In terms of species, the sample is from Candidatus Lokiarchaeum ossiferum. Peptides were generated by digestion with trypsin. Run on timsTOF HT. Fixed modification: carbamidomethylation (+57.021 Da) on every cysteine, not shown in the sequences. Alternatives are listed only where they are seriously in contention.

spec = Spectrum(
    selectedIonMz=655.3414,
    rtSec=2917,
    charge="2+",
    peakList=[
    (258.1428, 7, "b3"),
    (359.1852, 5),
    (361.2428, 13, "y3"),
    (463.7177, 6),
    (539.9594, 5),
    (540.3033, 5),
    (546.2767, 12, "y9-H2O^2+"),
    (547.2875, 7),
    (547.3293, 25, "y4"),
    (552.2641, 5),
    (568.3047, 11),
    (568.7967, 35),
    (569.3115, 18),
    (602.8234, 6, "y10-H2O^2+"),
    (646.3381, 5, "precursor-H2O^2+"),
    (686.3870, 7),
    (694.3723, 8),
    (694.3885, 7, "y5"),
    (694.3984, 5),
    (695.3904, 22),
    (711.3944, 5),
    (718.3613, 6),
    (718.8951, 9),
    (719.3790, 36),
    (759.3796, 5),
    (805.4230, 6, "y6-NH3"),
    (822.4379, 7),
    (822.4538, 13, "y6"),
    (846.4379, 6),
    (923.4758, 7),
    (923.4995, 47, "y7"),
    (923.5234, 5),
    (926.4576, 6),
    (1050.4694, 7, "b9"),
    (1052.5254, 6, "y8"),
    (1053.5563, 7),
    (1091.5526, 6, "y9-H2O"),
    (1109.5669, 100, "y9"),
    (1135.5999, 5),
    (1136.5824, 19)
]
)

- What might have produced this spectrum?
  1. SLGETQFWTIK (confident, 99%)